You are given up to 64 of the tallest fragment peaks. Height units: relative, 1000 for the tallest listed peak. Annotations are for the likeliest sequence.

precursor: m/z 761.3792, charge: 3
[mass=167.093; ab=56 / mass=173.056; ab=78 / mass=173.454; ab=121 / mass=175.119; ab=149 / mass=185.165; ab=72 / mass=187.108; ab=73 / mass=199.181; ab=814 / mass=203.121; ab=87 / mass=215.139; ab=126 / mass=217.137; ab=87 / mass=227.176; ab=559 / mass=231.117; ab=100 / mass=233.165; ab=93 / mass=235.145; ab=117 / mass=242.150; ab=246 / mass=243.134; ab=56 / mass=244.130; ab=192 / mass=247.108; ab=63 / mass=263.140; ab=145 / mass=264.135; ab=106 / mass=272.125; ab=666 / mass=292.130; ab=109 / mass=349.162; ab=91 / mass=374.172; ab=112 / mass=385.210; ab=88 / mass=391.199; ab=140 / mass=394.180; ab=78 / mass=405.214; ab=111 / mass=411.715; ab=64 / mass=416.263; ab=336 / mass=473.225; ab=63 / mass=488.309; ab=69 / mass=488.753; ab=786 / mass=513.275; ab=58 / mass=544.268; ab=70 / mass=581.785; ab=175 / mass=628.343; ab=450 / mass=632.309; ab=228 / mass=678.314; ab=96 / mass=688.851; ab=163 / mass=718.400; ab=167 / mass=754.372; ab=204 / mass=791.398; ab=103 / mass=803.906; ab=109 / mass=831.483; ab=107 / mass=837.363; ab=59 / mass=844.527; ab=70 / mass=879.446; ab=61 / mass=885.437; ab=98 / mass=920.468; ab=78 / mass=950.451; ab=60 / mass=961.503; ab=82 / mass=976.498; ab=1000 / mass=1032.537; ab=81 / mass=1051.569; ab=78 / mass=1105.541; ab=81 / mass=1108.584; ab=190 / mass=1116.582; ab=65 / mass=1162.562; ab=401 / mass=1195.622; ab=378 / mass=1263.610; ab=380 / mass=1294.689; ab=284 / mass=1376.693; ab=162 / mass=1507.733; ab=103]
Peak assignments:
ion	m/z
b2	173.056
y1	175.119
int VM-CO	203.121
int LT	215.139
int VM	231.117
int YV-CO	235.145
int IQ	242.150
a3	244.130
int YV	263.140
int QY-CO	264.135
b3	272.125
int QY	292.130
int PGH(+57.02)	349.162
b4	385.210
int QYV	391.199
int YVM	394.180
int IQY	405.214
y7^2	411.715
y4	416.263
y9^2	488.753
y10-H2O^2	544.268
y11^2	581.785
y6	628.343
y12^2	632.309
y13^2	688.851
y14^2	754.372
y15^2	803.906
y8	879.446
y16^2	885.437
y9	976.498
y10	1105.541
y11	1162.562
y12	1263.610
y13	1376.693
y14	1507.733
Call: DGVIQYVMLTGEPGH(+57.02)PDAVAR - very likely, 90%
Mass error: -0.2 ppm
Bonds covered: 16 of 20
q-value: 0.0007
Organism: Fusobacterium nucleatum
Measured neutral mass: 2281.116 Da
Order taken from the database: D1-G2, P16-D17, A18-A20

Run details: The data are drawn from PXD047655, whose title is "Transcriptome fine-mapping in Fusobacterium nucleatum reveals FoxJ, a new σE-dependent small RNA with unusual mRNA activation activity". Sample species: Fusobacterium nucleatum subsp. nucleatum ATCC 23726. Conditions of this sample: strain: ATCC 23726; material: cells; genome: NZ_CP028109.1. Digestion protease: trypsin. The spectra come from Orbitrap Fusion, and fragmentation was by HCD.